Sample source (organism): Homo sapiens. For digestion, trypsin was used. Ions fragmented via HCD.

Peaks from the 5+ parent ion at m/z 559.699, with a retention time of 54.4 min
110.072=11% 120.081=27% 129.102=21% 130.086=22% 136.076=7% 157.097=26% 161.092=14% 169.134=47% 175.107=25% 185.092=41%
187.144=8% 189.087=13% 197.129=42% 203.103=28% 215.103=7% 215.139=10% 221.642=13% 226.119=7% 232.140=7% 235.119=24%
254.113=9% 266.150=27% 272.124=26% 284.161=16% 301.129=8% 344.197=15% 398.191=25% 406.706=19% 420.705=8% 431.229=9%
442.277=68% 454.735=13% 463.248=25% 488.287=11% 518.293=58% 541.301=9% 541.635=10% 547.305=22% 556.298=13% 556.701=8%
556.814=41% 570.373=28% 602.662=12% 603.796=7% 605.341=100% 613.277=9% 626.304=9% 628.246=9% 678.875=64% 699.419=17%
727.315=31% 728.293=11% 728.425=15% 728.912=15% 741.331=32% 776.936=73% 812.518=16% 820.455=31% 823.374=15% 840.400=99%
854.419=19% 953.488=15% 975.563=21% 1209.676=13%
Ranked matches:
1. VDNHFNLLTTSPVFPHYIEKPLGR (high)
Mods: none | Calculated monoisotopic mass: 2793.4602 Da | Explained intensity: 77% | Cleavages seen: 15 of 23 | Residues whose order the peaks leave open: V1-D2, N3-F5, P12-V13, Y17-I18, P21-L22, G23-R24
Matched peaks: 232.140 = y2, 442.277 = y4, 221.642 = y4++, 570.373 = y5, 699.419 = y6, 975.563 = y8, 488.287 = y8++, 556.814 = y9++, 1209.676 = y10, 605.341 = y10++, 678.875 = y11++, 776.936 = y13++, 518.293 = y13+++, 820.455 = y14++, 547.305 = y14+++, 215.103 = b2, 613.277 = b5, 727.315 = b6, 840.400 = b7, 420.705 = b7++, 953.488 = b8, 823.374 = b7-NH3, 556.298 = p-NH3^5, 157.097 = internal-SP-CO, 161.092 = internal-TS-CO, 169.134 = internal-PV-CO, 175.107 = internal-TT-CO, 185.092 = internal-SP, 187.144 = internal-LT-CO, 189.087 = internal-TS, 197.129 = internal-PV, 203.103 = internal-TT, 215.139 = internal-LT, 235.119 = internal-PH, 266.150 = internal-SPV-H2O, 284.161 = internal-SPV, 301.129 = internal-HY, 344.197 = internal-PVF, 431.229 = internal-SPVF, 110.072 = imm H, 120.081 = imm F, 136.076 = imm Y